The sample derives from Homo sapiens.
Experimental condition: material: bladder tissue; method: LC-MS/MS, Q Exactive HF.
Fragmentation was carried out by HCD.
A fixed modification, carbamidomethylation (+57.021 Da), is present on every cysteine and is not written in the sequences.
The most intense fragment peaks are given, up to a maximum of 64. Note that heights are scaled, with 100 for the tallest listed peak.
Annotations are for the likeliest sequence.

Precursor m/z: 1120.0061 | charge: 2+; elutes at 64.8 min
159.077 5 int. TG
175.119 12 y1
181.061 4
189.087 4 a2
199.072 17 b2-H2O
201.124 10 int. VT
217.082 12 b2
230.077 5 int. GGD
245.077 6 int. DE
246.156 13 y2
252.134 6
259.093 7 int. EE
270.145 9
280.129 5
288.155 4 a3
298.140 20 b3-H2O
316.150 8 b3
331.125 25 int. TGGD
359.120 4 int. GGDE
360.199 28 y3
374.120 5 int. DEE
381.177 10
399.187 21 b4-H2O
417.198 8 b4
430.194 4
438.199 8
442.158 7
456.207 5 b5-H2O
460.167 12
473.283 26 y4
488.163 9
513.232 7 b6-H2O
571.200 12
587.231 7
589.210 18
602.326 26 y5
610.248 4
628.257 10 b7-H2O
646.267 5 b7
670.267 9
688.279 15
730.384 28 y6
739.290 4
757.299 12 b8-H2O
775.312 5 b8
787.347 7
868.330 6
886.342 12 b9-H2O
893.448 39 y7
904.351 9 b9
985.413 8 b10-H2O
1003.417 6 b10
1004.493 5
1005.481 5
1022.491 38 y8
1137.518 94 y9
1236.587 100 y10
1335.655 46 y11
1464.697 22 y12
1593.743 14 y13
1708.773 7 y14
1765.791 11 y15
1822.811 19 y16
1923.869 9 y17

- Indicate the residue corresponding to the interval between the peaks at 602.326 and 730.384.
  The step is 128.058; glutamine (Q) has residue mass 128.059 and matches it.

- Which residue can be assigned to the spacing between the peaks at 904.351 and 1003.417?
  The gap is 99.066, which matches valine (V), residue mass 99.068.

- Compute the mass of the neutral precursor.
  With 1.00728 as the proton mass, (m/z − 1.00728) × 2 = 2237.998 Da.

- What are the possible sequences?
  Q[+0.9840]SVTGGDEEVVDEYQELNAR
Confidence: near certain, 99%

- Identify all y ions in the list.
  y1, y2, y3, y4, y5, y6, y7, y8, y9, y10, y11, y12, y13, y14, y15, y16 and y17.

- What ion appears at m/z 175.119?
  Assignment for m/z 175.119: y1, i.e. the last residue (R), charge 1+.

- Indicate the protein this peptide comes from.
  Exocyst complex component 1 (EXOC1, Q9NV70), residues 147 to 166.